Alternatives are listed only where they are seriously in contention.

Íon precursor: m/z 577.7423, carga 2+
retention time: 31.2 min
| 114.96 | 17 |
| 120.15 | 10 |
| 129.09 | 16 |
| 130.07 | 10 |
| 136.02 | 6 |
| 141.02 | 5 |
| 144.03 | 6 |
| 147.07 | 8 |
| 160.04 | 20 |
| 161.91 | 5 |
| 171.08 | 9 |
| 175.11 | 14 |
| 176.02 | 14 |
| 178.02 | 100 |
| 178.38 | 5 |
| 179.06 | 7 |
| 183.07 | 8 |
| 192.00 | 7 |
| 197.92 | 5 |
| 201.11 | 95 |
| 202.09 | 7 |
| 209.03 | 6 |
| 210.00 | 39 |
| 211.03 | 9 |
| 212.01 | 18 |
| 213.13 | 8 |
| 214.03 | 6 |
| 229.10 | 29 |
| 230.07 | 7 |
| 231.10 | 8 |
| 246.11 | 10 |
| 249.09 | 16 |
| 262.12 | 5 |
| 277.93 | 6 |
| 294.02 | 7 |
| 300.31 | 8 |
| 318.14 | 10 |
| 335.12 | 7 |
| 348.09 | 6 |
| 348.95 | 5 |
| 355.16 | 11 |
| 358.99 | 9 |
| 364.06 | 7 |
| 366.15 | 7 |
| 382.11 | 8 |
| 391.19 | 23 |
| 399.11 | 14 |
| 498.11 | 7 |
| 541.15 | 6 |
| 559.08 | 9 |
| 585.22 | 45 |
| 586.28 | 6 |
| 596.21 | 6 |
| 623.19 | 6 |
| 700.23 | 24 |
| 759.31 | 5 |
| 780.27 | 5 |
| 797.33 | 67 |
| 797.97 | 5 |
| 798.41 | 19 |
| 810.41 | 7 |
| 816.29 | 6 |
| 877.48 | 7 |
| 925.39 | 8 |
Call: DLEPDSYC(cam)R (almost certain, 99%)
Modifications: carbamidomethylation on C8; Calculated monoisotopic mass: 1153.4710 Da; Mass error: -0.8 ppm; Backbone bonds with an ion: 7 of 8
Assignments: 175.11 y1; 335.12 y2; 498.11 y3; 585.22 y4; 700.23 y5; 797.33 y6; 399.11 y6^2; 229.10 b2; 318.14 y2-NH3; 780.27 y6-NH3; 201.11 a2; 136.02 imm(Y); 586.28 y4 iso1

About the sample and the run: The sample was digested using trypsin. Peptide fragmentation: HCD. Expect fragment mass errors of up to 0.5 m/z.